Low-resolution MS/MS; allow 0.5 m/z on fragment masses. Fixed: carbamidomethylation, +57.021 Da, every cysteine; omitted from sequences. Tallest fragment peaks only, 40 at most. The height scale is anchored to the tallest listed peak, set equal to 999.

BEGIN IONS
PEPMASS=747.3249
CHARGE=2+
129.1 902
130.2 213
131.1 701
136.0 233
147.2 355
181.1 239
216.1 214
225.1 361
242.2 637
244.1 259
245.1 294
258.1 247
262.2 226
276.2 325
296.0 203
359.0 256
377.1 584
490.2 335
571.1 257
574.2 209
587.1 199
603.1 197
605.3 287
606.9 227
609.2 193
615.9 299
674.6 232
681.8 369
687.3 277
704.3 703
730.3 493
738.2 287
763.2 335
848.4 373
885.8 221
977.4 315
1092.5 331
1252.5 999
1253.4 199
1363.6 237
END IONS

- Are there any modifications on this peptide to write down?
  Negative.

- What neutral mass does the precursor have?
  In daltons, 1492.635, from (m/z − 1.00728) × 2.

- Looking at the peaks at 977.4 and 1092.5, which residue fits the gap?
  The residue mass of aspartate (D) is 115.0, which matches the gap of 115.1.

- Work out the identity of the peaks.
  129.1 y1-H2O, 147.2 y1, 225.1 b2-NH3, 242.2 b2, 258.1 y2-H2O, 276.2 y2, 377.1 y3, 490.2 y4, 605.3 y5, 738.2 p-H2O++, 848.4 y7, 977.4 y8, 1092.5 y9, 1252.5 y10, 1253.4 y10 M+1

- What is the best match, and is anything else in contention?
  1. IQCDENEDITEK (99%)